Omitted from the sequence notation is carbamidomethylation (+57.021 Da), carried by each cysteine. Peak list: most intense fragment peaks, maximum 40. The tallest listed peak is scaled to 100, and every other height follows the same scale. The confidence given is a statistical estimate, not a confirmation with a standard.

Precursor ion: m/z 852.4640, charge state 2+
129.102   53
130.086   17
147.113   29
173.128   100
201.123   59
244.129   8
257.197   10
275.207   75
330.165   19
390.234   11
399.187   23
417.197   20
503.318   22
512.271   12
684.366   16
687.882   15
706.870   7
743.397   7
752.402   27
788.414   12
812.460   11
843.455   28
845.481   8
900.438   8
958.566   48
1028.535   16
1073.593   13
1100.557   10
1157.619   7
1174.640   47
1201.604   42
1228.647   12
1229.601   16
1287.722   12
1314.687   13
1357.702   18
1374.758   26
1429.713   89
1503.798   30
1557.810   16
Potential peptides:
1. TVESITDIRADIDKK (prob. 99%)
Formula: C72H126N20O27
Explained intensity: 87%
Backbone bonds with an ion: 11 of 14
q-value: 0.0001
Measured neutral mass: 1702.913 Da
Order not fixed by the main ion series: T1-V2, R9-D11
Labelled peaks: 147.11 y1 | 275.21 y2 | 390.23 y3 | 503.32 y4 | 845.48 y7 | 958.57 y8 | 1073.59 y9 | 1174.64 y10 | 1287.72 y11 | 1374.76 y12 | 687.88 y12++ | 1503.80 y13 | 752.40 y13++ | 201.12 b2 | 330.17 b3 | 417.20 b4 | 1201.60 b11 | 1314.69 b12 | 1429.71 b13 | 1557.81 b14 | 129.10 y1-H2O | 130.09 y1-NH3 | 257.20 y2-H2O | 1157.62 y10-NH3 | 743.40 y13-H2O++ | 399.19 b4-H2O | 512.27 b5-H2O | 173.13 a2 | 843.46 precursor-H2O++ | 244.13 int DK

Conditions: Sample source (organism): Homo sapiens. Sample conditions: material: right atrium biopsy; clinical group: mitral valve regurgitation; fraction: 4. Cleavage enzyme: trypsin. Instrument used: Q Exactive. Fragmentation used: HCD.